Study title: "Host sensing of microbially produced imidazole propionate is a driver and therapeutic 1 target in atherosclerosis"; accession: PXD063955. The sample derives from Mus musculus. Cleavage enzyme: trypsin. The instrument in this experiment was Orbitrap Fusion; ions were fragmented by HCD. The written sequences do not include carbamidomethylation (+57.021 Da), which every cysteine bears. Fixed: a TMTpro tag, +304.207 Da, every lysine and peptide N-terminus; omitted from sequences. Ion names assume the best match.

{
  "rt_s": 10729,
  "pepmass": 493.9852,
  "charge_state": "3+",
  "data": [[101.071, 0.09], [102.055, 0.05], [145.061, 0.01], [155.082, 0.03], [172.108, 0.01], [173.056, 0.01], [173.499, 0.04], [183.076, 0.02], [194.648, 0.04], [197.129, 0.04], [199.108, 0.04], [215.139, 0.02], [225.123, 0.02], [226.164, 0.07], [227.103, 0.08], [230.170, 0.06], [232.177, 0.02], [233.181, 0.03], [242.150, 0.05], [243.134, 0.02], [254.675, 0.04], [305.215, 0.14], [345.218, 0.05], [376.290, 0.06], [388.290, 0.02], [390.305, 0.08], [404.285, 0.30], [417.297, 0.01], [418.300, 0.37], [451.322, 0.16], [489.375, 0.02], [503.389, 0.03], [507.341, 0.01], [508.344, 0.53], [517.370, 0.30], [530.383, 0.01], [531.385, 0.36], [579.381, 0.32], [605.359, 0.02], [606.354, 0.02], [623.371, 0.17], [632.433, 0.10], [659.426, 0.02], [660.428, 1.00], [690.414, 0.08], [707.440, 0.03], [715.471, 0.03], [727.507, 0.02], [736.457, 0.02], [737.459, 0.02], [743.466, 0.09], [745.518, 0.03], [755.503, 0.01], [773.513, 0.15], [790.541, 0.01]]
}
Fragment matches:
660.428 → b3
508.344 → y2
418.300 → b1
531.385 → b2
579.381 → y3
451.322 → y1
773.513 → b4
305.215 → cleaved tag
632.433 → a3
101.071 → immonium Q
690.414 → y4-NH3
390.305 → a1
226.164 → y1²⁺
242.150 → int(LQ)
102.055 → immonium E
254.675 → y2²⁺
707.440 → y4
503.389 → a2
745.518 → a4
225.123 → int(LE-H2O)
215.139 → int(LE-CO)
243.134 → int(LE)
755.503 → b4-H2O
Assignment: LLELQAGK - high, 99%
Modified residues: only the fixed ones
Precursor mass error: +1.4 ppm
Share of listed intensity explained: 69%
Backbone bonds with an ion: 7 of 7
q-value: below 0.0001
Taxon: Mus musculus
Measured neutral mass: 1478.934 Da
Order not shown by the fragments: none